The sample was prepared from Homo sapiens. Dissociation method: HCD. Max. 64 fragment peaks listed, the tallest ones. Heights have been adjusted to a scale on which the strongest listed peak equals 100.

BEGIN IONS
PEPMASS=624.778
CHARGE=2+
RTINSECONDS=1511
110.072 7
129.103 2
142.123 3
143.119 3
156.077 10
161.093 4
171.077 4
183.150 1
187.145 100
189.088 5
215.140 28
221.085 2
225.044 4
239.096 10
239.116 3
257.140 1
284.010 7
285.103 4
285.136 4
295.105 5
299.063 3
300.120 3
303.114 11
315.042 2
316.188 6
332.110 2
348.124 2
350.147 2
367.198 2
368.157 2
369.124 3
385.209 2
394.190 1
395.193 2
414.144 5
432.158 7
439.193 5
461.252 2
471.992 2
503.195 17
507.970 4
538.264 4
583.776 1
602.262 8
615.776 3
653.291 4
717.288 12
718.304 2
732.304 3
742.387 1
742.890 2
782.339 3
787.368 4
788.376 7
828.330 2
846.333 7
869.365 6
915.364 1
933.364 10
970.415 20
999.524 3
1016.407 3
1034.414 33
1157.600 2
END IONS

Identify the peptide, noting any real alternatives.
TITSEDVAEM[+15.9949]H (confidence 99%)

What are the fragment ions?
  110.072 imm(H)
  156.077 y1+
  161.093 int. TS-CO
  171.077 int. TS-H2O
  187.145 a2+
  189.088 int. TS
  215.140 b2+
  239.116 y2-CH4SO+
  285.103 y2-H2O+
  303.114 y2+
  316.188 b3+
  332.110 int. SED
  348.124 int. AEM[+15.9949]
  350.147 y6-H2O++
  368.157 y3-CH4SO+
  385.209 b4-H2O+
  414.144 y3-H2O+
  432.158 y3+
  439.193 y4-CH4SO+
  503.195 y4+
  538.264 y5-CH4SO+
  602.262 y5+
  615.776 parent-H2O++
  653.291 y6-CH4SO+
  717.288 y6+
  782.339 y7-CH4SO+
  828.330 y7-H2O+
  846.333 y7+
  869.365 y8-CH4SO+
  915.364 y8-H2O+
  933.364 y8+
  970.415 y9-CH4SO+
  1016.407 y9-H2O+
  1034.414 y9+